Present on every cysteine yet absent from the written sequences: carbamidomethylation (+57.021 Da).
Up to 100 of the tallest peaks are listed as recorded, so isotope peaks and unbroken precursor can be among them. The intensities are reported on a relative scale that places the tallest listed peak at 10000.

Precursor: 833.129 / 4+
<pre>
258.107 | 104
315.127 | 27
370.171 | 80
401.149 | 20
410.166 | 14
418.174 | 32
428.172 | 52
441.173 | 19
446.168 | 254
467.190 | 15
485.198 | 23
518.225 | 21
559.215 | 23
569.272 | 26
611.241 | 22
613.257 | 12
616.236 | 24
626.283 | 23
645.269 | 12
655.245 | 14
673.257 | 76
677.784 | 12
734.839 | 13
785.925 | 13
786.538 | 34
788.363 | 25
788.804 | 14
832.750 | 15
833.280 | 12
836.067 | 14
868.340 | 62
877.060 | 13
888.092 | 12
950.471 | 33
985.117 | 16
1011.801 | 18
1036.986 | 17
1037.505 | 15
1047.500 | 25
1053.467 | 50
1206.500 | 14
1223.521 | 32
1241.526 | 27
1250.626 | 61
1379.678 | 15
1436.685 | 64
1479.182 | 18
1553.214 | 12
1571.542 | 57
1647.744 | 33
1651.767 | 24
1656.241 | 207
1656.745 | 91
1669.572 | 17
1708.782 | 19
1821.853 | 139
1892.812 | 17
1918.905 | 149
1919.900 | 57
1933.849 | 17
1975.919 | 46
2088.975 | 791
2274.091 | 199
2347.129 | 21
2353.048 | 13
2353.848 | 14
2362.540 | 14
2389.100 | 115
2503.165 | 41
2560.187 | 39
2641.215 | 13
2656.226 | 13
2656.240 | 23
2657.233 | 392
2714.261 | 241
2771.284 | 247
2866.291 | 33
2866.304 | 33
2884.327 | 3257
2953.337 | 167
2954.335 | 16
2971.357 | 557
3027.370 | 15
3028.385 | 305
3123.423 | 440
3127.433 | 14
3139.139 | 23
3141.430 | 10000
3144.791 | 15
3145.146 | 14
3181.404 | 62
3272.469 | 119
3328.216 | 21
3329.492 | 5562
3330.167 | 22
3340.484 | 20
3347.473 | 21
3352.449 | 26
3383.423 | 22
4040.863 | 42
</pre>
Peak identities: y34 at 3141.43; precursor at 3329.49; y31 at 2884.33; y22 at 2088.98; y32 at 2971.36; y34-18 at 3123.42; y28 at 2657.23; y33 at 3028.39; b5 at 446.17; y30 at 2771.28; y29 at 2714.26; y24 at 2274.09; y32-18 at 2953.34; y20 at 1918.91; y19 at 1821.85; y35 at 3272.47; y25 at 2389.10; int P(+15.99)GS at 258.11; b8 at 673.26; y15 at 1436.69; y13 at 1250.63; y20 iso1 at 1919.90; y21 at 1975.92; y26 at 2503.17; y27 at 2560.19; y10 at 950.47; y31-18 at 2866.30; b14-18 at 1223.52; a5 at 418.17; b14 at 1241.53; int PGNDGK at 569.27; b7 at 616.24; b6 at 559.22; int P(+15.99)GSP(+15.99)GG at 485.20; int PGNDG at 441.17; y32-18 iso1 at 2954.34; y14 at 1379.68; a8 at 645.27; b15^2 at 677.78
Interpretation: GMP(+15.99)GSP(+15.99)GGPGNDGKP(+15.99)GPP(+15.99)GSQGESGRP(+15.99)GPP(+15.99)GPSGPR (confidence 0.35) or none of these (confidence 0.65)
Neutral mass: 3328.487 Da

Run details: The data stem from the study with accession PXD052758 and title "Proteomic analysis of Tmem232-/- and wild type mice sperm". Material from Mus musculus was analysed. Sample details: material: sperm from caudal epididymis; time: 8 weeks old; multiplexed genotypes: Tmem232 knockout and wild type. The digestion used trypsin. Instrument: timsTOF Pro. The peak lists were processed by MaxQuant, which moves fragments of known charge to their 1+ m/z.